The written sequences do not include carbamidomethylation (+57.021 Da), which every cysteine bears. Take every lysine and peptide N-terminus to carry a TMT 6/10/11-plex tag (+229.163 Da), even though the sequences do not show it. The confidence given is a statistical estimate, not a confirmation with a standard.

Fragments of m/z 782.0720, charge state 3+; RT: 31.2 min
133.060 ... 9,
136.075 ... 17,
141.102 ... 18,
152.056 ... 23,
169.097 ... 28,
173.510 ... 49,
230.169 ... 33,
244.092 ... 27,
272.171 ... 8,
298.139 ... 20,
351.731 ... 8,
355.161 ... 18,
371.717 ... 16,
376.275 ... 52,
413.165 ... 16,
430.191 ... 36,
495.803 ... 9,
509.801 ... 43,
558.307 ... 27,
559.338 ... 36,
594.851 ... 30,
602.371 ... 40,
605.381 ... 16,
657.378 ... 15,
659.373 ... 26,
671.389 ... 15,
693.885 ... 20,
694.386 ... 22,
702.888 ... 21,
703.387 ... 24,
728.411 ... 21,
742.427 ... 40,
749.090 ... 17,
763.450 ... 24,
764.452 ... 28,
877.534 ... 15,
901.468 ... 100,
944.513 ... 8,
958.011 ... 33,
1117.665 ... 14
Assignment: QAEVANQETKEDLPAEN
Est. probability: 0.90
Modifications: only the fixed ones | Monoisotopic mass: 2343.1960 Da | Precursor mass error: -0.8 ppm | Share of listed intensity explained: 33% | Species: Homo sapiens | Termini: one end was not made by the enzyme | Residues whose order the peaks leave open: Q1-E3, N6-D12, P14-E16
Peak assignments:
y1	133.060
y4	430.191
b3	558.307
b4	657.378
b5	728.411
b12++	901.468
b13++	958.011
y2-H2O	244.092
y4-NH3	413.165
PAE internal	298.139
whole tag	230.169

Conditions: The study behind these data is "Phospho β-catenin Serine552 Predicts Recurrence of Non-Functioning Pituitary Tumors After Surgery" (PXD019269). The sample was obtained from Homo sapiens. The digesting enzyme was trypsin. Instrument: LTQ Orbitrap; fragmentation: HCD.